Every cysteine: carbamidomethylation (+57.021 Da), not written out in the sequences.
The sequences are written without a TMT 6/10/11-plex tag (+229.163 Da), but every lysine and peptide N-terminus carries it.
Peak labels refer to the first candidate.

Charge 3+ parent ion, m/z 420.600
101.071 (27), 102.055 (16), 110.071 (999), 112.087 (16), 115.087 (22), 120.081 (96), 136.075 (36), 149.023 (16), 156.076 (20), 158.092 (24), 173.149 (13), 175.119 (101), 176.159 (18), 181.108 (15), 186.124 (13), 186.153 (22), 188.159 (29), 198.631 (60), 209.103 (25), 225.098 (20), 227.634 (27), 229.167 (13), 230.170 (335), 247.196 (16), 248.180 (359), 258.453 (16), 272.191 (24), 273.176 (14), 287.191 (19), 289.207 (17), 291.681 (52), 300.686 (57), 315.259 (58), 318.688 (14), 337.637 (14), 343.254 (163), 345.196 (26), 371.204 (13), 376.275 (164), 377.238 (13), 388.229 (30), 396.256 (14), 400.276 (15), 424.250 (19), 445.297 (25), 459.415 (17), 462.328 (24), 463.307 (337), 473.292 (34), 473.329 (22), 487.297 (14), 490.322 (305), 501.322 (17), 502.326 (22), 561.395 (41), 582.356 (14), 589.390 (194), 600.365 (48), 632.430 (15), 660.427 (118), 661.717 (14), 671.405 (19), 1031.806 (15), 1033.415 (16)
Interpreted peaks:
* 110.071 = imm H
* 120.081 = imm F
* 181.108 = int. AH-CO
* 209.103 = int. AH
* 225.098 = int. HS
* 230.170 = tag ion
* 291.681 = y3-H2O++
* 300.686 = y3++
* 315.259 = a1
* 343.254 = b1
* 376.275 = y1
* 445.297 = y2-H2O
* 462.328 = a2
* 463.307 = y2
* 490.322 = b2
* 561.395 = a3
* 582.356 = y3-H2O
* 589.390 = b3
* 600.365 = y3
* 632.430 = a4
* 660.427 = b4
* 671.405 = y4
ID: IFVAHSK
Estimated confidence: 0.99
Formula: C54[13C]8H100N12[15N]2O13; Monoisotopic mass: 1258.7803 Da; Matched intensity: 71%; Measured neutral mass: 1258.778 Da

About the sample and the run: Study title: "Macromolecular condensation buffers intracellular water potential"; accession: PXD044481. This one is from Mus musculus. Primary mouse lung fibroblasts were adapted for two weeks to different temperatures and medium osmolarities to study proteome and phosphoproteome adaptation to changes in water potential. Ten samples (five conditions in duplicate) were TMT-labelled, pooled and fractionated. The sample: material: primary lung fibroblasts; tmt channels: control, hypoosmotic, hyperosmotic, low temperature, high temperature (duplicates) mixed in one run. Cleaved with trypsin. Peptides were fragmented with HCD and the spectra were recorded on Q Exactive.